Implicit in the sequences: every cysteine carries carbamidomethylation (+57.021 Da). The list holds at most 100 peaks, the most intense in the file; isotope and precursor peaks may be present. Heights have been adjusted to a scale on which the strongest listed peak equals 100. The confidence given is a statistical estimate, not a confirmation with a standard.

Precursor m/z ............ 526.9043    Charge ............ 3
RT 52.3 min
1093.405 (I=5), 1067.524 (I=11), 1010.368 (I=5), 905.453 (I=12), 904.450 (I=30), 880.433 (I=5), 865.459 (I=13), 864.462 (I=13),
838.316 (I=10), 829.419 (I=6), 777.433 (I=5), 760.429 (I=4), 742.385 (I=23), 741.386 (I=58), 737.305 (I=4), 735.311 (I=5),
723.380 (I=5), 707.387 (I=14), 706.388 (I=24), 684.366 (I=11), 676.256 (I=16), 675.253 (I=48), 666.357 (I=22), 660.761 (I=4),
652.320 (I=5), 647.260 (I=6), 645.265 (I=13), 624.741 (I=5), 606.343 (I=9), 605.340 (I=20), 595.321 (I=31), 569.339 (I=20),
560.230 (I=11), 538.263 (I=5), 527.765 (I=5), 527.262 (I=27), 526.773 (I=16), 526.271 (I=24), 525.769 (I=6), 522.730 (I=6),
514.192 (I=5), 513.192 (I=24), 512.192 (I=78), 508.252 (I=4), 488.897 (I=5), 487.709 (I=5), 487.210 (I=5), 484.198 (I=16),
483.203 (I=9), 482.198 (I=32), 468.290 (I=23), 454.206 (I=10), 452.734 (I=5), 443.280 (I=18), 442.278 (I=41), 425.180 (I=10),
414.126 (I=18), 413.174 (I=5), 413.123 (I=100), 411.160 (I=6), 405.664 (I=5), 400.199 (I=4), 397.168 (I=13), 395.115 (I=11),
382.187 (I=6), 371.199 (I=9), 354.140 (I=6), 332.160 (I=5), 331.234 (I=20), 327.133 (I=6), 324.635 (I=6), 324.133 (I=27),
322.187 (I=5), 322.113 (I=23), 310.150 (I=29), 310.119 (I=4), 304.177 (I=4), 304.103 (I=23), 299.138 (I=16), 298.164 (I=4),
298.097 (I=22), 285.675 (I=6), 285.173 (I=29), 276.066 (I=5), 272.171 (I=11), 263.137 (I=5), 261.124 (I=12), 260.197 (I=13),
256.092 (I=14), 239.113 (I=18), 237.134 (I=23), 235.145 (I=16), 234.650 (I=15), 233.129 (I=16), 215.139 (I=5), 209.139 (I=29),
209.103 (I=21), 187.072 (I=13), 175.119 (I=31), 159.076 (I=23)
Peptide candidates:
  DCHVYYGDTHAIK [99%]
Calculated monoisotopic mass: 1577.6933 Da | Mass error: -1.4 ppm | Explained intensity: 58% | Protein match: Phosphate import ATP-binding protein PstB (pstB, Q5LS19) | Neutral mass: 1577.691 Da | Order not shown by the fragments: D1-C2, I12-K13
Assignments:
y2	260.197
y3	331.234
y4	468.290
y4++	234.650
y5	569.339
y5++	285.173
y6	684.366
y7	741.386
y7++	371.199
y8	904.450
y8++	452.734
y9	1067.524
y11++	652.320
b2	276.066
b3	413.123
b4	512.192
b5	675.253
b6	838.316
b8	1010.368
b10++	624.741
y6-H2O	666.357
y7-H2O	723.380
b3-H2O	395.115
b9-H2O	1093.405
a4	484.198
a5	647.260
internal-HA	209.103
internal-HV-CO	209.139
internal-VY-CO	235.145
internal-HV	237.134
internal-TH	239.113
internal-VY	263.137
internal-CH	298.097
internal-YY-CO	299.138
internal-THA	310.150
internal-HAI	322.187
internal-YY	327.133
internal-DTH	354.140
internal-HVY	400.199
internal-GDTH	411.160
internal-DTHA	425.180
internal-CHVY	560.230
y5++ iso1	285.675
b3 iso1	414.126
b4 iso1	513.192
b4 iso2	514.192
b5 iso1	676.256
y7 iso1	742.385
y8 iso1	905.453
Looks chimeric with: GESATYPIGR [z=2] - y1 175.119, b2 187.072, y4 442.278, y5 605.340, y6 706.388, y8 864.462

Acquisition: Species in the dataset: Alteromonas macleodii and Ruegeria pomeroyi DSS-3. Sample conditions: strain: DSS-3; material: cells; medium: acetate. For digestion, trypsin was used. Instrument | Orbitrap Fusion.